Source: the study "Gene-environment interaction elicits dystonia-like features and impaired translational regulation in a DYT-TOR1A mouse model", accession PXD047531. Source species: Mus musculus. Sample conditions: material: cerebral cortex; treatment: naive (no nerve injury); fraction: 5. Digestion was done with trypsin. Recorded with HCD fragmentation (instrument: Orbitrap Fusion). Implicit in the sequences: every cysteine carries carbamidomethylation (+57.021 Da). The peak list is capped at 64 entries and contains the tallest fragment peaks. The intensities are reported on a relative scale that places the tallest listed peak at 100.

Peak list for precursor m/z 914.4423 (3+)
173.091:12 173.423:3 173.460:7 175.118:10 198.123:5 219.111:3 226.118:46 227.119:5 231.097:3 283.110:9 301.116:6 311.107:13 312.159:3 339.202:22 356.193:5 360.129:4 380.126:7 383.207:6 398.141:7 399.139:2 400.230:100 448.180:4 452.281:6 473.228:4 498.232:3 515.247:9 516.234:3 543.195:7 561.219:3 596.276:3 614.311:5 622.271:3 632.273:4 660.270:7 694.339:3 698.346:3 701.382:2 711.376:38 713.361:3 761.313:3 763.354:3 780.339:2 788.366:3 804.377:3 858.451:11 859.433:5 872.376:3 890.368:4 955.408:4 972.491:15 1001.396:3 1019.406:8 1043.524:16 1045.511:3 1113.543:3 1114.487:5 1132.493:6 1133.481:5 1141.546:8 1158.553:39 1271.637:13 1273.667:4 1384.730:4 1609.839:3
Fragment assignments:
  175.12 y1
  400.23 y3
  515.25 y4
  711.38 y6
  356.19 y6++
  858.45 y7
  972.49 y8
  1043.52 y9
  1158.55 y10
  1271.64 y11
  1384.73 y12
  1609.84 y14
  311.11 b2
  398.14 b3
  660.27 b5
  761.31 b6
  890.37 b7
  1019.41 b8
  1132.49 b9
  383.21 y3-NH3
  498.23 y4-NH3
  694.34 y6-NH3
  1141.55 y10-NH3
  380.13 b3-H2O
  543.20 b4-H2O
  596.28 b5-CH4SO
  955.41 b8-CH4SO
  1001.40 b8-H2O
  1114.49 b9-H2O
  283.11 a2
  632.27 a5
  198.12 internal-PQ-CO
  226.12 internal-PQ
  231.10 internal-TE
  301.12 internal-N(+0.98)AN
  339.20 internal-LPQ
  448.18 internal-N(+0.98)ANF
Top candidate: M(+15.99)YSYVTEELPQLIN(+0.98)ANFPVDPQR 99%
Error: -0.1 ppm
Backbone bonds with an ion: 17 of 22
Source protein: S-formylglutathione hydrolase (Esd, Q9R0P3)
Position in protein: 120-142
Organism: Mus musculus
Measured neutral mass: 2740.305 Da